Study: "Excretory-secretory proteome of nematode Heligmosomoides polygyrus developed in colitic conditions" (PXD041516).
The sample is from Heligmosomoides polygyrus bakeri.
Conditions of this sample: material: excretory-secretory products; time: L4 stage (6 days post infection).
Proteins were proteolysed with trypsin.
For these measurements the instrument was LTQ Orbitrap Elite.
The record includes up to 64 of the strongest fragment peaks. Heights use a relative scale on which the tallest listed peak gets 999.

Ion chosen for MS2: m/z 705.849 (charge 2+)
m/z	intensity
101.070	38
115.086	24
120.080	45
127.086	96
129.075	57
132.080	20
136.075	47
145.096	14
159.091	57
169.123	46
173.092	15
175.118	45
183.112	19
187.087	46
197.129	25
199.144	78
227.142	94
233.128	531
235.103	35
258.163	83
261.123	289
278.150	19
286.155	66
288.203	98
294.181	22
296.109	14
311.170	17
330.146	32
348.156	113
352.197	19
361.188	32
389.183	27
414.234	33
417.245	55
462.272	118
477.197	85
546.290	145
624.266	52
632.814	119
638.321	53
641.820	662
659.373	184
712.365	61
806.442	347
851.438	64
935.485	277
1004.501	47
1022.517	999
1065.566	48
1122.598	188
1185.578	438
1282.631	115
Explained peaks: 175.118 y1 +R | 288.203 y2 +L | 417.245 y3 +E | 546.290 y4 +E | 659.373 y5 +I | 806.442 y6 +F | 935.485 y7 +E | 1022.517 y8 +S | 1185.578 y9 +Y | 1282.631 y10 +P | 641.820 y10 2+ | 389.183 b4 | 1004.501 y8-H2O | 632.814 y10-H2O 2+ | 101.070 a2 | 361.188 a4 | 233.128 internal-PY-CO | 261.123 internal-PY | 330.146 internal-PYS-H2O | 348.156 internal-PYS | 477.197 internal-PYSE | 624.266 internal-PYSEF | 120.080 Imm-F | 136.075 Imm-Y
Putative peptide: GAPYSEFIEELR [0.99]
Mods: none; Calculated monoisotopic mass: 1409.6827 Da; Cleavages seen: 10 of 11; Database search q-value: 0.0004; Source protein: ADF-H domain-containing protein (HPBE_LOCUS12570, A0A3P8A8R3); Organism: Heligmosomoides polygyrus; Precursor neutral mass: 1409.683 Da; Stretches of unproven order: G1-A2